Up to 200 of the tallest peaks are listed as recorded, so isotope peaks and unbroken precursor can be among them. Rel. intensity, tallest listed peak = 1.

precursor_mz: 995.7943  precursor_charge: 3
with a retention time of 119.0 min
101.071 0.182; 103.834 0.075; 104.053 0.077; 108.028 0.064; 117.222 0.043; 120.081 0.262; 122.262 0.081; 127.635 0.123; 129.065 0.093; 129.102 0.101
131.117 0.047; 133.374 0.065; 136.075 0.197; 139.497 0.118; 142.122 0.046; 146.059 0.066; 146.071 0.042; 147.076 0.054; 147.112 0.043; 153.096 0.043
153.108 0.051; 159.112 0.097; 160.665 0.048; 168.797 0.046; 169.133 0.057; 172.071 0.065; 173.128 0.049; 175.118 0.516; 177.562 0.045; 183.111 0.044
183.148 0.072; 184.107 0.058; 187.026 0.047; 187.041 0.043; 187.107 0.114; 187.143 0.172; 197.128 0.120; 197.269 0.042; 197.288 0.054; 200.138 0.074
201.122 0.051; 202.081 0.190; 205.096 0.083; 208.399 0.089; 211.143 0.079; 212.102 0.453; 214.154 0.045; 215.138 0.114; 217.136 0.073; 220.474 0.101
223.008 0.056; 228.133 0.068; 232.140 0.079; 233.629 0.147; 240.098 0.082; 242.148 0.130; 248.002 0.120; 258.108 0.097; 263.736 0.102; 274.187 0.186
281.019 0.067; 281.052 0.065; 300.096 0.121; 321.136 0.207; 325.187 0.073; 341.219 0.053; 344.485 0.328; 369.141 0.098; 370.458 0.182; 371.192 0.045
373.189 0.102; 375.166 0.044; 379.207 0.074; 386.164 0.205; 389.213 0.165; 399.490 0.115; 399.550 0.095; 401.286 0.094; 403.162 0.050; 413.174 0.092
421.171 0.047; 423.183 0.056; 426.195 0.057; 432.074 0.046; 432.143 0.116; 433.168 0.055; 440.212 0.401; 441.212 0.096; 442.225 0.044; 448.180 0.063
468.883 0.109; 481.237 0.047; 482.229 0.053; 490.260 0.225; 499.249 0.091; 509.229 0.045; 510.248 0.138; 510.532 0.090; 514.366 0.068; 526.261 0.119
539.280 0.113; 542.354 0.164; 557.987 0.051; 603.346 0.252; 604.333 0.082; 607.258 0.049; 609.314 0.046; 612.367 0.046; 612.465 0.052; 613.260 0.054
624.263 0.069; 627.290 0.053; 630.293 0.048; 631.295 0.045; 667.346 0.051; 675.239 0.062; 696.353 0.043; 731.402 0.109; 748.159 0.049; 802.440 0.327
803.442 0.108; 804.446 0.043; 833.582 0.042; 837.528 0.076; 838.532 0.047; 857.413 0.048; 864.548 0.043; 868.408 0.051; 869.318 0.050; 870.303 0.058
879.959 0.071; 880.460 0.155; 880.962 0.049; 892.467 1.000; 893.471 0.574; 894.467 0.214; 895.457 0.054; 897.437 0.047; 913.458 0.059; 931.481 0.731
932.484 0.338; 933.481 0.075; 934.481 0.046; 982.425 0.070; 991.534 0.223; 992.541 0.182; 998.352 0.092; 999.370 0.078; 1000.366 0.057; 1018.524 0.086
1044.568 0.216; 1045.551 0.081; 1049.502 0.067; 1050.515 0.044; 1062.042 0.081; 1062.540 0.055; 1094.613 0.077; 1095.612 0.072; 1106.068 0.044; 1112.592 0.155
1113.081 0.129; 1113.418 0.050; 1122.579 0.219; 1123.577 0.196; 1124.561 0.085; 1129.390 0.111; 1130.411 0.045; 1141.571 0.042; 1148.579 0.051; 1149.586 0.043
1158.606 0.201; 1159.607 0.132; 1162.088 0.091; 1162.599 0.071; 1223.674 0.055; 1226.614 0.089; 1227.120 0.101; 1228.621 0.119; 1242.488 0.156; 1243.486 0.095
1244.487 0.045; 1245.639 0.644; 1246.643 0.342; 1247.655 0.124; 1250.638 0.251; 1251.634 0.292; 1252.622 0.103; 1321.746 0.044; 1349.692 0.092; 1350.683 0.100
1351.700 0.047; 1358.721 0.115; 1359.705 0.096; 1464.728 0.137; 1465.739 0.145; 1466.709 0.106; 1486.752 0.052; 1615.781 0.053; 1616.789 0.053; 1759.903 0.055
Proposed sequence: YC(gsh)GQLQMIQEQISNLEAQITDVR
ID confidence: probable, 85%
Modifications: glutathionylation on C2
Precursor mass error: -2.3 ppm
Intensity explained: 28%
From protein: Keratin, type I cytoskeletal 9 (KRT9, P35527)
Location: 405-427
Peak identities: y1 (175.118) | y2 (274.187) | y3 (389.213) | y4 (490.260) | y5 (603.346) | y6 (731.402) | y7 (802.440) | y8 (931.481) | y9 (1044.568) | y10 (1158.606) | y11 (1245.639) | y12 (1358.721) | b5 (870.303) | b8 (1242.488) | y10-NH3 (1141.571) | y11-NH3 (1228.621) | y19-H2O(2+) (1106.068) | int IQE (371.192) | int LQM (373.189) | int QEQ (386.164) | int LEAQ (442.225) | int IQEQ (499.249) | imm. Q (101.071) | imm. M (104.053) | imm. Y (136.075) | y7 isotope (803.442) | y7 2nd isotope (804.446) | y8 isotope (932.484) | y8 2nd isotope (933.481) | y8 3rd isotope (934.481) | y10 isotope (1159.607) | b8 isotope (1243.486) | b8 2nd isotope (1244.487) | y11 isotope (1246.643) | y11 2nd isotope (1247.655)

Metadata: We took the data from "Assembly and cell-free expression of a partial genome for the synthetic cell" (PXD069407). Experimental condition: material: cell-free expression reaction (PURE system); time: 16 h at 37 °C; extract: tryptic digest. Digest: trypsin. MS used: Q Exactive.